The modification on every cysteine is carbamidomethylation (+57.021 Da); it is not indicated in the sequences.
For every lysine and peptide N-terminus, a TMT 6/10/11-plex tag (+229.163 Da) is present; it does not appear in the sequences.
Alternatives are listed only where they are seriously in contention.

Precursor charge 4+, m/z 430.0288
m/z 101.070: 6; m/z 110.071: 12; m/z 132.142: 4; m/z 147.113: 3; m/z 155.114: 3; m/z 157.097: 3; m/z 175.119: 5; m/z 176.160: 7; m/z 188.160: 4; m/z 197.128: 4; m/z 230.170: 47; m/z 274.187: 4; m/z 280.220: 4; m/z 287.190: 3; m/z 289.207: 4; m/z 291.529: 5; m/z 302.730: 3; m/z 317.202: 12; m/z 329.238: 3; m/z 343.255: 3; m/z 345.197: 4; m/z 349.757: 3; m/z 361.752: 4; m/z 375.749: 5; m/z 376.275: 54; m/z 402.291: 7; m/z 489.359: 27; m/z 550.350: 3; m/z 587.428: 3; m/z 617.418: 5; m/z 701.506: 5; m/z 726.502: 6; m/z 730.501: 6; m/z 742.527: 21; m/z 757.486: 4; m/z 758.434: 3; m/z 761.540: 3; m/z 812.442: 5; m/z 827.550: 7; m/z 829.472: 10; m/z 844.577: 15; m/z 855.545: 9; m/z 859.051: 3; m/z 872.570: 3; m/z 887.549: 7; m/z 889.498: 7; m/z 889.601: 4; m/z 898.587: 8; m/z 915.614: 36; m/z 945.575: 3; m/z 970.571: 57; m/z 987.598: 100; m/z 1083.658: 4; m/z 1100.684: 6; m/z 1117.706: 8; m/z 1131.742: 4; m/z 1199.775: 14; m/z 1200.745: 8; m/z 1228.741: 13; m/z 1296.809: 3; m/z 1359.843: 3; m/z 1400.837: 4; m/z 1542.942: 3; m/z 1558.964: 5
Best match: KREDIQLK (confidence 99%)
Mass error: -0.3 ppm | Matched intensity: 58% | Cleavages seen: 6 of 7 | Protein match: Torsin-1B (TOR1B, O14657) | Location: 234-241 | Species: Homo sapiens | Observed mass: 1716.086 Da
Labelled peaks: 987.598 -> b4+, 970.571 -> b4-NH3+, 376.275 -> y1+, 230.170 -> tag ion, 489.359 -> y2+, 844.577 -> a3+, 1228.741 -> b6+, 855.545 -> b3-NH3+, 1200.745 -> a6+, 730.501 -> y4+, 726.502 -> b2-NH3+, 101.070 -> Q immonium, 1100.684 -> b5+, 617.418 -> y3+, 291.529 -> b3+++, 1083.658 -> b5-NH3+, 587.428 -> b1+, 859.051 -> p++, 872.570 -> b3+

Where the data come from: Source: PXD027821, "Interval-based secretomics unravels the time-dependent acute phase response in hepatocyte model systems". Source organism: Homo sapiens. The protease here was trypsin. Instrument used: Q Exactive.